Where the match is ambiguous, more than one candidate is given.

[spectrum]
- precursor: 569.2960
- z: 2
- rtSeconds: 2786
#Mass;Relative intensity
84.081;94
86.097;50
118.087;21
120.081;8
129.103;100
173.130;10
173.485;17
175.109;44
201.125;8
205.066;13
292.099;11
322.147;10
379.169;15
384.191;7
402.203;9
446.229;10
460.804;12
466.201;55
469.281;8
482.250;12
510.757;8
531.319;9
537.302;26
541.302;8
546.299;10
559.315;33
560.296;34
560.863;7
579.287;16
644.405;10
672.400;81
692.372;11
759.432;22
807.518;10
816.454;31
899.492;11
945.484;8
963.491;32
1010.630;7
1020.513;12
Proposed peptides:
* KTSELLSGM[Oxidation]GV (confidence 0.99)
Mods: oxidation on M9
Share of listed intensity explained: 79%
Bond coverage: 7 of 10
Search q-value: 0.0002
From protein: S-phase kinase-associated protein 2 (SKP2, Q13309)
Location: 28-38
Organism: Homo sapiens
Neutral mass: 1136.577 Da
Peak annotations: 84.081 (immonium K-17), 672.400 (b6), 466.201 (y5), 86.097 (immonium L/I), 175.109 (y2), 560.296 (parent-18^2+), 559.315 (b5), 963.491 (b9), 816.454 (b8), 537.302 (parent-64^2+), 759.432 (b7), 118.087 (y1), 579.287 (y6), 379.169 (y4), 205.066 (internal-GM[Oxidation]), 1020.513 (b10), 482.250 (b9^2+), 292.099 (internal-SGM[Oxidation]), 692.372 (y7), 899.492 (b9-64), 446.229 (b4), 644.405 (a6), 322.147 (y3), 173.130 (internal-LS-28), 531.319 (a5), 402.203 (y5-64), 510.757 (b10^2+), 201.125 (internal-LS), 945.484 (b9-18), 541.302 (b5-18)

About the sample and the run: The sample comes from Homo sapiens. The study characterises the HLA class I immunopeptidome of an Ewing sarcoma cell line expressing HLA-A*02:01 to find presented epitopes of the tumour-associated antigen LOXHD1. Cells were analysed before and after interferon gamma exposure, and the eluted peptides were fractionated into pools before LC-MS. Sample conditions: run type: fraction series; strain: SK-N-MC expressing HLA-A*02:01; material: cells; health: Ewing sarcoma; treatment: interferon gamma; dose: 100 IU/mL; time: 24 h; extract: HLA class I peptides (bb7.2 immunoprecipitation); fraction: 2. There was no protease digestion in this experiment. Which instrument and fragmentation? Orbitrap Fusion and HCD.